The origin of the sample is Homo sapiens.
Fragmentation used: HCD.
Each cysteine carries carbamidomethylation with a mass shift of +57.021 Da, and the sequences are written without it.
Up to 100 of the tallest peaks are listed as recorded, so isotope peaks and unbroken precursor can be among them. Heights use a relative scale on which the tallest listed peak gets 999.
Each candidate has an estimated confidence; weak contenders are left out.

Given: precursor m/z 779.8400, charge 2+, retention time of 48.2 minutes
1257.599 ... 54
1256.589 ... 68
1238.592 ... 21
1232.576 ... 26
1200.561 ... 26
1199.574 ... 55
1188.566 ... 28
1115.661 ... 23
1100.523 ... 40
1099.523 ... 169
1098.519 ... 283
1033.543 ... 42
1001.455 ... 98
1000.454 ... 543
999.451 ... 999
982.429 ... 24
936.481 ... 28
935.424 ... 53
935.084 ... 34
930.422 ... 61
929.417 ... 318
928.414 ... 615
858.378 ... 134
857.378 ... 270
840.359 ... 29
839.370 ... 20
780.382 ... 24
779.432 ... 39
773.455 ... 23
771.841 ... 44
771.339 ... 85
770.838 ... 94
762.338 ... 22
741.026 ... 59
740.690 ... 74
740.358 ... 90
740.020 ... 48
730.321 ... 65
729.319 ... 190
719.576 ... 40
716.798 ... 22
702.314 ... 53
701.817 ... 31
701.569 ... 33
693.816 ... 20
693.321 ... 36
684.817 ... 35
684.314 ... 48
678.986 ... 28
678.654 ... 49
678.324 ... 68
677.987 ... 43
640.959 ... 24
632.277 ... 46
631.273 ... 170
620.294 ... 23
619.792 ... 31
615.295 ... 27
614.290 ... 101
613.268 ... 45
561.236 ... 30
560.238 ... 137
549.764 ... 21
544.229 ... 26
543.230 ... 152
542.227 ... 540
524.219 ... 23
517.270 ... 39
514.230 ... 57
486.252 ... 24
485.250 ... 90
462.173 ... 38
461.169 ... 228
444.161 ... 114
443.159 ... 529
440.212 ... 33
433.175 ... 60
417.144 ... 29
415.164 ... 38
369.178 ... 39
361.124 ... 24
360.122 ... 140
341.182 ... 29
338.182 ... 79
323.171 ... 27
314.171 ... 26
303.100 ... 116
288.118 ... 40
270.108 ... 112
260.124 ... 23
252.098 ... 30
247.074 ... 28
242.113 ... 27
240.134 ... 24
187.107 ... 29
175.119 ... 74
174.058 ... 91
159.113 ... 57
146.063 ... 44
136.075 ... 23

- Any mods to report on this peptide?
  Yes. Reportable: acetylation on the N-terminus.

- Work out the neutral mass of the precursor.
  1557.665 Da, calculated as (m/z − 1.00728) × 2.

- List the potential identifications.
  (ac)-MEGTVAAQDEFYR, 0.90

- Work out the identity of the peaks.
  y1 175.119
y2 338.182
y3 485.250
y4 614.290
y5 729.319
y6 857.378
y7 928.414
y8 999.451
y9 1098.519
y9^2 549.764
y10 1199.574
y11 1256.589
y12^2 693.321
b1 174.058
b2 303.100
b3 360.122
b4 461.169
b5 560.238
b6 631.273
b7 702.314
y6-H2O 839.370
y6-NH3 840.359
y8-NH3 982.429
y11-H2O^2 619.792
b4-H2O 443.159
b5-H2O 542.227
b6-H2O 613.268
a1 146.063
a4 433.175
prec-H2O^2 770.838
internal EGT-H2O 270.108
internal EGT 288.118
imm. Y 136.075
b3 M+1 361.124
b4-H2O M+1 444.161
b4 M+1 462.173
y3 M+1 486.252
b5-H2O M+1 543.230
b5-H2O M+2 544.229
y4 M+1 615.295
y11-H2O^2 M+1 620.294
b6 M+1 632.277
y12^2 M+1 693.816
y5 M+1 730.321
prec-H2O^2 M+1 771.339
prec-H2O^2 M+2 771.841
y6 M+1 858.378
y7 M+1 929.417
y7 M+2 930.422
y8 M+1 1000.454
y8 M+2 1001.455
y9 M+1 1099.523
y9 M+2 1100.523
y11 M+1 1257.599

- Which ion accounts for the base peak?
  The peak at m/z 999.451 is assigned to y8, which represents the last 8 residues (AAQDEFYR), charge 1+.

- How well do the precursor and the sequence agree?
  We calculate m/z 779.8458, so the error is -7.4 ppm.